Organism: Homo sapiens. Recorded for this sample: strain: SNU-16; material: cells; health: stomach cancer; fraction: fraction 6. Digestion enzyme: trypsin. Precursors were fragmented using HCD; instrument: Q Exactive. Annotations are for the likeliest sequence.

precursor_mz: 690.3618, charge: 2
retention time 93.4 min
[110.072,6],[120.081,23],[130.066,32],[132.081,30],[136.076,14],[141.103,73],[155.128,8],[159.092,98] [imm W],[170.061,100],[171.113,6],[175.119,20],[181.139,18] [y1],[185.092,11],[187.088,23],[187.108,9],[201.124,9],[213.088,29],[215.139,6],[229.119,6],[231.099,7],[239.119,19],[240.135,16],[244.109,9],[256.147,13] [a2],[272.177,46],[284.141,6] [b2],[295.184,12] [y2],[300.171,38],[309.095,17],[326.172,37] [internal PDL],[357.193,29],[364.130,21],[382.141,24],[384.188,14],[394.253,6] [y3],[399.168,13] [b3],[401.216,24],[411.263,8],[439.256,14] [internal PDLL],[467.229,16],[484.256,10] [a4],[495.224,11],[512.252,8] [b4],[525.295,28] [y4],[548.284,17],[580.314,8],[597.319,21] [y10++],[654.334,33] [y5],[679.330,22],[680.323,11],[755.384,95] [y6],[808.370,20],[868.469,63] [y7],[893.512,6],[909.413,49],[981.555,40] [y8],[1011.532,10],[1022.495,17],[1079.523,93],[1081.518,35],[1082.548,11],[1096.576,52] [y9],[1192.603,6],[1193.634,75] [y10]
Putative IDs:
1. WPDLLTEMVNR(+6) | 0.99
Modifications: a heavy SILAC label on R11; Formula: C55[13C]6H96N16O18S; Error: +5.8 ppm; Explained intensity: 39%; Source protein: Exportin-2 (CSE1L, P55060); Position in protein: 127-137; Order taken from the database: none